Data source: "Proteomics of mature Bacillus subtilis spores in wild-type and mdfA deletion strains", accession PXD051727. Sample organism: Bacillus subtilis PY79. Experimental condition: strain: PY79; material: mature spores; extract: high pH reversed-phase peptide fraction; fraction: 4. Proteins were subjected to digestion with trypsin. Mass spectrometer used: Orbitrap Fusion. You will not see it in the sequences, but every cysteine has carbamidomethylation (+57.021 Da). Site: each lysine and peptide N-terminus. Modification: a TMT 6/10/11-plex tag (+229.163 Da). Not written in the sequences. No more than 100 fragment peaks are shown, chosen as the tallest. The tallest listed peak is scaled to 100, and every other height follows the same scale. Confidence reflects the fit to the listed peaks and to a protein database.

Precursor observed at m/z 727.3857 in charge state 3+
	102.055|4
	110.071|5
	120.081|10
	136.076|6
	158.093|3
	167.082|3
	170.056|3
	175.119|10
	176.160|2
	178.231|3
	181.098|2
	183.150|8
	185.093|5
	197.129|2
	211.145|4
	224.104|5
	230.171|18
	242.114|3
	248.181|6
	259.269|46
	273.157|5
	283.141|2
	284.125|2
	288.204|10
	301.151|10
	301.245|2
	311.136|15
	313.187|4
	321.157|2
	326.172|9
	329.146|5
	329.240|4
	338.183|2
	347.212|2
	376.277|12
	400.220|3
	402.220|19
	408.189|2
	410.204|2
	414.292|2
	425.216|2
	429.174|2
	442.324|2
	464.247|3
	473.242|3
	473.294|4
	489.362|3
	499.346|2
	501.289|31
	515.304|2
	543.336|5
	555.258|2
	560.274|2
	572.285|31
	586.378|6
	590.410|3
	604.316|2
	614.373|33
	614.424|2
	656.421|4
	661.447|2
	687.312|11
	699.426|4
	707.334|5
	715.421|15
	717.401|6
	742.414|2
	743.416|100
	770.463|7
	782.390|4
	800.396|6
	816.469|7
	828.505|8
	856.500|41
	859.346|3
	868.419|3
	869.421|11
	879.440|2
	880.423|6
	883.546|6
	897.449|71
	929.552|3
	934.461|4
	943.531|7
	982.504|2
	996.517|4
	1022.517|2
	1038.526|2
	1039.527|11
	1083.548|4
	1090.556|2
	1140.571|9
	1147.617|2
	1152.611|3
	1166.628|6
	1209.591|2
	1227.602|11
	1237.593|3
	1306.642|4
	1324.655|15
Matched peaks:
ion	m/z
Imm-E	102.06
Imm-F	120.08
Imm-Y	136.08
y1-NH3+	158.09
PS-H2O internal	167.08
y1+	175.12
LP-CO internal	183.15
PS internal	185.09
VP internal	197.13
LP internal	211.15
PSG-H2O internal	224.10
intact tag	230.17
PSG internal	242.11
y2-NH3+	321.16
PID internal	326.17
PSGS internal	329.15
y2+	338.18
b2+	402.22
y3-NH3+	408.19
y3+	425.22
PIDF internal	473.24
a3+	473.29
b3+	501.29
y4-NH3+	555.26
PIDFS internal	560.27
y4+	572.29
a4+	586.38
b4+	614.37
y5+	687.31
a5+	715.42
b5+	743.42
y6-H2O+	782.39
y6+	800.40
a6+	828.51
b6+	856.50
y7-H2O+	879.44
y7-NH3+	880.42
y7+	897.45
y8+	996.52
y9+	1083.55
y10+	1140.57
b10-H2O+	1166.63
y11-H2O+	1209.59
y11+	1227.60
y12-H2O+	1306.64
y12+	1324.66
Best match: GDVIELPSGSVPIDFSYR (confidence 99%)
PTMs: only the fixed ones; Error: -0.5 ppm; Backbone bonds with an ion: 16 of 17; Protein match: GTP pyrophosphokinase (relA, O54408); Location: 401-418; Measured neutral mass: 2179.135 Da; Order not shown by the fragments: G1-D2